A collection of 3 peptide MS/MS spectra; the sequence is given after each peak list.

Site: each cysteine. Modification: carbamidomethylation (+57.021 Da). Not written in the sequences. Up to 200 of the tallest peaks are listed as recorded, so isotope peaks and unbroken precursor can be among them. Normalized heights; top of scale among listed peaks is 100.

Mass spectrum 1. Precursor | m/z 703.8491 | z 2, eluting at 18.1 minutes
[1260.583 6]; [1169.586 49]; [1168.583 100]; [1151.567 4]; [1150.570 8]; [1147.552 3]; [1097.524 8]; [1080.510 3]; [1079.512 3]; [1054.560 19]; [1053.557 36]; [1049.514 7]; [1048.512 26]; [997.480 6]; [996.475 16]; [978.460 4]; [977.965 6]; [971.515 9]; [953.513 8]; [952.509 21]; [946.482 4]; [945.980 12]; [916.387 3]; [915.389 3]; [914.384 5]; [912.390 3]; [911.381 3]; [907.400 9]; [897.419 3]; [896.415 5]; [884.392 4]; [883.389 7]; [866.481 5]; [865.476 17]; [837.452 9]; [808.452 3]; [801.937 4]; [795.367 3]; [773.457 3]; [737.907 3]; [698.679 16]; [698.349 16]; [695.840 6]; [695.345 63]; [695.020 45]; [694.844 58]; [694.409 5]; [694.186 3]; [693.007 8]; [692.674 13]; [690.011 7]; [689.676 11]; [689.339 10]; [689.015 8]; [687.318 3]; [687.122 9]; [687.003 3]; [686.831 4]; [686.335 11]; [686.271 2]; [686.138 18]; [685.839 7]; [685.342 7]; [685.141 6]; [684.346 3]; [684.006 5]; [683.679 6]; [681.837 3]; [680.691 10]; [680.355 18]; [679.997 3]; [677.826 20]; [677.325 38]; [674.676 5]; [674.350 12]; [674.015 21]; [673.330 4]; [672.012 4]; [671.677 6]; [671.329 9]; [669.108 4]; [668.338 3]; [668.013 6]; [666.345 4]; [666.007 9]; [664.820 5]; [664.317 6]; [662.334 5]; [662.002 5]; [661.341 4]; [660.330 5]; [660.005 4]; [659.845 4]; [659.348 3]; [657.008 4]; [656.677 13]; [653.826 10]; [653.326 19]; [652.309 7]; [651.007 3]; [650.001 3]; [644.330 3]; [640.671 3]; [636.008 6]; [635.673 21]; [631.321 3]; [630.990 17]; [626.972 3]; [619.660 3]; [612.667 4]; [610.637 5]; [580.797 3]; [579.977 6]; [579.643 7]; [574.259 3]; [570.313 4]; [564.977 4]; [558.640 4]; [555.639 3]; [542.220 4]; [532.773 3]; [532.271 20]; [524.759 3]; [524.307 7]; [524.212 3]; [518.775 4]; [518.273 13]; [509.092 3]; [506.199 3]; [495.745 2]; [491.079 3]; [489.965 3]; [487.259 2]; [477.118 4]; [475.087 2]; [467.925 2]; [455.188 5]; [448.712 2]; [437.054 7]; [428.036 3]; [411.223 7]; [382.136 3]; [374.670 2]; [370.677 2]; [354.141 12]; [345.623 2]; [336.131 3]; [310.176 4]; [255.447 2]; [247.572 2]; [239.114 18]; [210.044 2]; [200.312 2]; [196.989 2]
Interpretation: THDTSGNGLLTYK (confidence 99%)
Modified residues: none | Elemental formula: C60H95N17O22 | Calculated mass: 1405.6838 Da | Matched intensity: 42% | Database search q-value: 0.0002 | From protein: Pyruvate carboxylase (pycA, A0A0H3JRU9) | Specificity: one end was not made by the enzyme
Explained peaks:
ion	m/z
b2	239.11
y2	310.18
b3-H2O	336.13
b3	354.14
y3	411.22
b4	455.19
y10-H2O²⁺	518.27
y10-H2O²⁺ isotope	518.78
b5-H2O	524.21
y4	524.31
b5	542.22
y12²⁺	653.33
y12²⁺ isotope	653.83
y6	694.41
prec-H2O²⁺	694.84
prec-H2O²⁺ isotope	695.35
prec-H2O²⁺ 2nd isotope	695.84
y7	808.45
y8	865.48
y8 isotope	866.48
b9	883.39
b9 isotope	884.39
y9	952.51
y9 isotope	953.51
b10	996.48
b10 isotope	997.48
y10	1053.56
y10 isotope	1054.56
b11-H2O	1079.51
b11-H2O isotope	1080.51
b11	1097.52
y11-H2O	1150.57
y11-H2O isotope	1151.57
y11	1168.58
y11 isotope	1169.59
b12	1260.58

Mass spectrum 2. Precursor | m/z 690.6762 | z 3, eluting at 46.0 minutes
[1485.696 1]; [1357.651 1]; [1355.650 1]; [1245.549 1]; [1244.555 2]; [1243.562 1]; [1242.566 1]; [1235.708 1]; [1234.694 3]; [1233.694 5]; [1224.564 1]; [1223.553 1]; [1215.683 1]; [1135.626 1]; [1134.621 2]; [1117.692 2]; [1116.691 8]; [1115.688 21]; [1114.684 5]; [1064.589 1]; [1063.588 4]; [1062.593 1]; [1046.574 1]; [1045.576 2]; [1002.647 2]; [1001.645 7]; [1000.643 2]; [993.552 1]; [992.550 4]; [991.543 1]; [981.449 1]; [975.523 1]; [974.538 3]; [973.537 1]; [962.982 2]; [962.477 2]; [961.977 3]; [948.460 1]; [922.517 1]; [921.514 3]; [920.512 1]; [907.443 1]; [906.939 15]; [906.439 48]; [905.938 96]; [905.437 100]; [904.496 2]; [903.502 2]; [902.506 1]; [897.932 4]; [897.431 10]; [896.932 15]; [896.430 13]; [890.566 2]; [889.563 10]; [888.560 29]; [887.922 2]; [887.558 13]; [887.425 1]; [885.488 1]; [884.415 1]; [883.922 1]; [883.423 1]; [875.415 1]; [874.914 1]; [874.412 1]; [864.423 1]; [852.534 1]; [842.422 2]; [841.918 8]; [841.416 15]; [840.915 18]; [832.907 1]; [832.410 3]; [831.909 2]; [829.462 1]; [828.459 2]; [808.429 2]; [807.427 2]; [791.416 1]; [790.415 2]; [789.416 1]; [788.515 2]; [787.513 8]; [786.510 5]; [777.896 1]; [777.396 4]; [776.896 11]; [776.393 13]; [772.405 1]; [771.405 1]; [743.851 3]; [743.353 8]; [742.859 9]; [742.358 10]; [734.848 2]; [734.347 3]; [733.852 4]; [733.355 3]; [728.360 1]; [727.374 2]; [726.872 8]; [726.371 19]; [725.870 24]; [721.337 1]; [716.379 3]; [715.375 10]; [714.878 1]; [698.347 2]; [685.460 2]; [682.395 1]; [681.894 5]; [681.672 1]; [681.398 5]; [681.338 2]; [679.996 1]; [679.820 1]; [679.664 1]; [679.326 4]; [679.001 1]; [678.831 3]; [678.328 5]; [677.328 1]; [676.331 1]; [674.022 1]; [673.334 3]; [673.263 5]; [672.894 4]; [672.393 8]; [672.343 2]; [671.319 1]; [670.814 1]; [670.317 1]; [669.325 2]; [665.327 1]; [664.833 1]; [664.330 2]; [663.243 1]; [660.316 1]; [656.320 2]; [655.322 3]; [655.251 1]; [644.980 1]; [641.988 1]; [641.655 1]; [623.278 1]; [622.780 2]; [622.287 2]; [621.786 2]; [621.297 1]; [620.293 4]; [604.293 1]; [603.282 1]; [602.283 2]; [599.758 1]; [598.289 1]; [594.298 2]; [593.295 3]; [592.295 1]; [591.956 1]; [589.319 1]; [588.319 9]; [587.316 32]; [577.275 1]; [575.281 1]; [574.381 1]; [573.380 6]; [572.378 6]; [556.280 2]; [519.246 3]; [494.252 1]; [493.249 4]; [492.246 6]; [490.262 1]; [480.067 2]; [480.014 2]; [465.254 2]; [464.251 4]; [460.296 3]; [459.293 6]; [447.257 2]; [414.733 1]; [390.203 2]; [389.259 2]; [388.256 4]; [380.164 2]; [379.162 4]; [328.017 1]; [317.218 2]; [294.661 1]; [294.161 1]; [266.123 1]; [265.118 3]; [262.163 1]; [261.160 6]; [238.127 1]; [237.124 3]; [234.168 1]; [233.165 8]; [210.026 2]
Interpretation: FIEETPELFNIQPSLDR + a sodium ion in place of a proton (+21.982 Da) (site open) (confidence 90%)
Explained peaks:
ion	m/z
a2	233.17
a2 isotope	234.17
y4-NH3²⁺	237.12
b2	261.16
b2 isotope	262.16
E(+21.98)L internal	265.12
E(+21.98)L internal isotope	266.12
y5²⁺	294.16
y5²⁺ isotope	294.66
b3	390.20
y7²⁺	414.73
y4	490.26
b4	519.25
y5	587.32
y5 isotope	588.32
y5 2nd isotope	589.32
a5	592.30
b5-H2O	602.28
b5-H2O isotope	603.28
b5	620.29
b5 isotope	621.30
PE(+21.98)LFN internal	623.28
y16³⁺	641.66
y16³⁺ isotope	641.99
y6-NH3	698.35
y6	715.38
y6 isotope	716.38
y12²⁺	725.87
y12²⁺ isotope	726.37
y12²⁺ 2nd isotope	726.87
y12²⁺ 3rd isotope	727.37
y13²⁺	776.39
y13²⁺ isotope	776.90
y13²⁺ 2nd isotope	777.40
y13²⁺ 3rd isotope	777.90
y7	828.46
y7 isotope	829.46
y14-H2O²⁺	831.91
y14-H2O²⁺ isotope	832.41
y14-H2O²⁺ 2nd isotope	832.91
y14²⁺	840.92
y14²⁺ isotope	841.42
y14²⁺ 2nd isotope	841.92
y14²⁺ 3rd isotope	842.42
y15-H2O²⁺	896.43
y15-H2O²⁺ isotope	896.93
y15-H2O²⁺ 2nd isotope	897.43
y15-H2O²⁺ 3rd isotope	897.93
y15²⁺	905.44
y15²⁺ isotope	905.94
y15²⁺ 2nd isotope	906.44
y15²⁺ 3rd isotope	906.94
y16²⁺	961.98
y16²⁺ isotope	962.48
y16²⁺ 2nd isotope	962.98
b8	981.45
b10	1242.57
b10 isotope	1243.56
b11	1355.65

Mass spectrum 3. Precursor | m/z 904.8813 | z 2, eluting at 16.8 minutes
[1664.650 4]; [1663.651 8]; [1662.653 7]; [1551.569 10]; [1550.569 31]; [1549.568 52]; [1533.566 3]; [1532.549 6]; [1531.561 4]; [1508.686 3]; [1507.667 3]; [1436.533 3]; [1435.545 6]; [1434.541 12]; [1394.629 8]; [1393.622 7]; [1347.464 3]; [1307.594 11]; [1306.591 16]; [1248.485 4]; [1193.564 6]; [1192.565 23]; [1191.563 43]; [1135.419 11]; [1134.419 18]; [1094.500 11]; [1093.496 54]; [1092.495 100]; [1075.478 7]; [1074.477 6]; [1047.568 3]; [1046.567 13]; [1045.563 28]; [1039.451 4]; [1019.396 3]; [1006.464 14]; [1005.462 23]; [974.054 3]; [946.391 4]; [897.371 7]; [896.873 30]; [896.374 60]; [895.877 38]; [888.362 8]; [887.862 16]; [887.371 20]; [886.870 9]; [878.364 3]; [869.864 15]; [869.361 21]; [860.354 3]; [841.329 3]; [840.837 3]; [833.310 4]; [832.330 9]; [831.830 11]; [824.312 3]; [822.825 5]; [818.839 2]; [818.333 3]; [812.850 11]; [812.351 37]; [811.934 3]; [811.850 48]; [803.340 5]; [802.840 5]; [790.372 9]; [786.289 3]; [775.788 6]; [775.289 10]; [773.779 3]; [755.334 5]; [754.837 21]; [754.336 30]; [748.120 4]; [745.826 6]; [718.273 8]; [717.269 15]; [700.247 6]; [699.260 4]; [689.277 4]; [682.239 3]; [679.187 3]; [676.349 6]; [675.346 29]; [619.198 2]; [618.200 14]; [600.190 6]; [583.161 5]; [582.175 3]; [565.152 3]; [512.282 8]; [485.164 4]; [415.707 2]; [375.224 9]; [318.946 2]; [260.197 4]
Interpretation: AN(+0.98)DNSDVSTNDYHDIK (confidence 99%)
Modified residues: deamidation on N2 | Elemental formula: C73H109N21O33 | Calculated mass: 1807.7497 Da | Matched intensity: 85% | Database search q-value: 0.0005
Explained peaks:
ion	m/z
y2	260.20
y3	375.22
b5-H2O	485.16
y4	512.28
b6-H2O	600.19
b6	618.20
b6 isotope	619.20
y5	675.35
y5 isotope	676.35
a7	689.28
b7-H2O	699.26
b7-NH3	700.25
b7	717.27
b7 isotope	718.27
y13-NH3²⁺	745.83
y13²⁺	754.34
y13²⁺ isotope	754.84
y13²⁺ 2nd isotope	755.33
b14²⁺	775.29
b14²⁺ isotope	775.79
b8-H2O	786.29
y6	790.37
y14-H2O²⁺	802.84
y14-H2O²⁺ isotope	803.34
y14²⁺	811.85
y14²⁺ isotope	812.35
y14²⁺ 2nd isotope	812.85
b15-H2O²⁺	822.83
b15²⁺	831.83
b15²⁺ isotope	832.33
y15-H2O²⁺	860.35
y15²⁺	869.36
y15²⁺ isotope	869.86
prec-H2O²⁺	895.88
prec-NH3²⁺	896.37
prec-NH3²⁺ isotope	896.87
prec-NH3²⁺ 2nd isotope	897.37
y8	1005.46
y8 isotope	1006.46
b10	1019.40
y9-H2O	1074.48
y9-NH3	1075.48
y9	1092.50
y9 isotope	1093.50
y9 2nd isotope	1094.50
b11	1134.42
b11 isotope	1135.42
y10	1191.56
y10 isotope	1192.57
y10 2nd isotope	1193.56
y11	1306.59
y11 isotope	1307.59
y12	1393.62
y12 isotope	1394.63
b13	1434.54
b13 isotope	1435.55
y13	1507.67
b14-H2O	1531.56
b14-NH3	1532.55
b14	1549.57
b14 isotope	1550.57
b14 2nd isotope	1551.57
b15	1662.65
b15 isotope	1663.65
b15 2nd isotope	1664.65

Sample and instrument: Species: Staphylococcus aureus. Activity-based protein profiling was used to find active retaining glycosidases in methicillin-resistant Staphylococcus aureus as possible drug targets. Live USA300 JE2 cells were labelled with a cocktail of three biotinylated glycosidase probes or with DMSO vehicle, in three biological replicates, and the probe-bound proteins were enriched on streptavidin and identified by LC-MS/MS. Candidate enzymes were then tested by CRISPRi silencing for growth, biofilm formation and virulence. Experimental condition: strain: USA300 JE2; material: cells; medium: tryptic soy agar with 100 mM MgCl2; time: 24 h growth; extract: streptavidin enrichment of probe-labelled proteins. Peptides were generated by digestion with trypsin. The measurements used LTQ Orbitrap as the mass spectrometer and CID for fragmentation.